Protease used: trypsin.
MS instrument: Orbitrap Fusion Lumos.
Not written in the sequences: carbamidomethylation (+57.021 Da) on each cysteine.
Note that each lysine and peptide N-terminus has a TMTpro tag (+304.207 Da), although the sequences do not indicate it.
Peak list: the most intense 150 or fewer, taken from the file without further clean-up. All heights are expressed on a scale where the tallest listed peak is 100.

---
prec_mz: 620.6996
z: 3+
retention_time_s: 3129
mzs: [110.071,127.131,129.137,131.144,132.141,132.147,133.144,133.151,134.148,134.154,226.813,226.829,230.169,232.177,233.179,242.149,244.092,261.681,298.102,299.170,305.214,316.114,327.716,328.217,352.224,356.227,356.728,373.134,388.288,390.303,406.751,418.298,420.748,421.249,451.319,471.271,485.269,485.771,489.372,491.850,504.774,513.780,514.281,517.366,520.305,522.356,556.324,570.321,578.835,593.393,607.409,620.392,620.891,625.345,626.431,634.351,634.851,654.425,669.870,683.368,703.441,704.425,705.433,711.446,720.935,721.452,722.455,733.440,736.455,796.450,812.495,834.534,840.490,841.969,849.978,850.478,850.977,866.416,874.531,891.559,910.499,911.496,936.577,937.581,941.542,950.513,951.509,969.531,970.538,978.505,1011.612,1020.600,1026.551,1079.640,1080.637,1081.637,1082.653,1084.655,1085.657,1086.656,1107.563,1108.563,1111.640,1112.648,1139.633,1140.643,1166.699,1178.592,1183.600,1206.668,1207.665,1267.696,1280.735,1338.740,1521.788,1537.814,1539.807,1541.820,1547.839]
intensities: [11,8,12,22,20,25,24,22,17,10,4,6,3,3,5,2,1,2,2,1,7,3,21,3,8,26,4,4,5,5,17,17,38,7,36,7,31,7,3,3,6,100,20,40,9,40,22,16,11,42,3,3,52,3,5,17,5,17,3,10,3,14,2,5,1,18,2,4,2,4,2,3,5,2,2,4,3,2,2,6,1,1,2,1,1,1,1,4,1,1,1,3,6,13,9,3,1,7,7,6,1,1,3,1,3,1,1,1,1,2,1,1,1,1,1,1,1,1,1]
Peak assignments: 451.319 -> y1; 522.356 -> y2; 261.681 -> y2^2; 593.393 -> y3; 721.452 -> y4; 834.534 -> y5; 891.559 -> y6; 1020.600 -> y7; 1206.668 -> y9; 418.298 -> b1; 517.366 -> b2; 654.425 -> b3; 327.716 -> b3^2; 711.446 -> b4; 356.227 -> b4^2; 840.490 -> b5; 420.748 -> b5^2; 969.531 -> b6; 485.269 -> b6^2; 1026.551 -> b7; 513.780 -> b7^2; 1139.633 -> b8; 570.321 -> b8^2; 1267.696 -> b9; 634.351 -> b9^2; 1338.740 -> b10; 669.870 -> b10^2; 703.441 -> y4-18; 704.425 -> y4-17; 874.531 -> y6-17; 504.774 -> b7-18^2; 625.345 -> b9-18^2; 390.303 -> a1; 489.372 -> a2; 626.431 -> a3; 812.495 -> a5; 941.542 -> a6; 1111.640 -> a8; 242.149 -> LQ internal; 298.102 -> GEE-18 internal; 299.170 -> GLQ internal; 316.114 -> GEE internal; 373.134 -> GEEG internal; 110.071 -> immonium H; 305.214 -> whole tag; 127.131 -> reporter; 129.137 -> reporter; 131.144 -> reporter; 132.141 -> reporter; 132.147 -> reporter; 133.144 -> reporter; 133.151 -> reporter; 134.148 -> reporter; 134.154 -> reporter; 328.217 -> b3^2 M+1; 356.728 -> b4^2 M+1; 421.249 -> b5^2 M+1; 485.771 -> b6^2 M+1; 514.281 -> b7^2 M+1; 634.851 -> b9^2 M+1; 705.433 -> y4-17 M+1; 722.455 -> y4 M+1; 970.538 -> b6 M+1; 1112.648 -> a8 M+1; 1140.643 -> b8 M+1; 1207.665 -> y9 M+1
Top hit: LVHGEEGLQAAK, very strong
Modified residues: only the fixed ones | Molecular formula: C70[13C]14H140N18[15N]4O24 | Calculated mass: 1859.0762 Da | Error: +0.4 ppm | Explained intensity: 76% | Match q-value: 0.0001 | Observed mass: 1859.077 Da | Order not shown by the fragments: none